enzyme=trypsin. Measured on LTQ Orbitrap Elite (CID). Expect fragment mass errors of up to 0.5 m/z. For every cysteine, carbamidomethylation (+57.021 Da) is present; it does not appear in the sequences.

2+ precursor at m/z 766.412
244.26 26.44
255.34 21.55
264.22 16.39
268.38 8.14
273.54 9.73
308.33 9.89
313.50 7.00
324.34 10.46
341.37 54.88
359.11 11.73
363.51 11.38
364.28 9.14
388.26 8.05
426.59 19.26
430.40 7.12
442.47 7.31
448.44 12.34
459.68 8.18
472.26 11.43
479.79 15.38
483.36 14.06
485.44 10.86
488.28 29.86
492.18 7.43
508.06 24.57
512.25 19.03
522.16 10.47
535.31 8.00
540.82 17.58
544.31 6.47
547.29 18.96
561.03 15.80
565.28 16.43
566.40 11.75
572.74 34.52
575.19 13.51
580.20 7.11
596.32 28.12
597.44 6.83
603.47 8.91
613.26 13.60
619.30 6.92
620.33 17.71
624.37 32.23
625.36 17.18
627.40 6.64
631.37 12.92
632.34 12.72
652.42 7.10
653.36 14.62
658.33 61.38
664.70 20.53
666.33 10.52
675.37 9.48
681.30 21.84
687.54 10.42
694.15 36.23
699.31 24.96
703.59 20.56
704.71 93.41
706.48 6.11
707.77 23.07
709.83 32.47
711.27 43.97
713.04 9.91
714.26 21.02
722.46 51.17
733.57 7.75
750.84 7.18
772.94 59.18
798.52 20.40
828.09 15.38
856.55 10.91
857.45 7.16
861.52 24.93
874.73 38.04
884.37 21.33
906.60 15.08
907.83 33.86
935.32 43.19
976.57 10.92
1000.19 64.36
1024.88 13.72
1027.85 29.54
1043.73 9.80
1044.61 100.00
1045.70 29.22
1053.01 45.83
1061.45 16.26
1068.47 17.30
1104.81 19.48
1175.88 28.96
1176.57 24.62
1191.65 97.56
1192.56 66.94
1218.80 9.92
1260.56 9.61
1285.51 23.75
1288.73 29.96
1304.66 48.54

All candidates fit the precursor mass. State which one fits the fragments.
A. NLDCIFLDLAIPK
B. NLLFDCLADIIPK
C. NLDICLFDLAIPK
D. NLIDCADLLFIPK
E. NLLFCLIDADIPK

The answer is E.

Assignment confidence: firm, 99%
Matched peaks:
ion	m/z
y2	244.26
y4	472.26
y6	658.33
y9	1044.61
y10	1191.65
y11	1304.66
y12(2+)	709.83
b3	341.37
b4	488.28
b7	874.73
b11	1288.73
b3-NH3	324.34
b5-NH3	631.37
b7-H2O	856.55
a3	313.50
a5	620.33
a6	733.57
y9 13C	1045.70
y10 13C	1192.56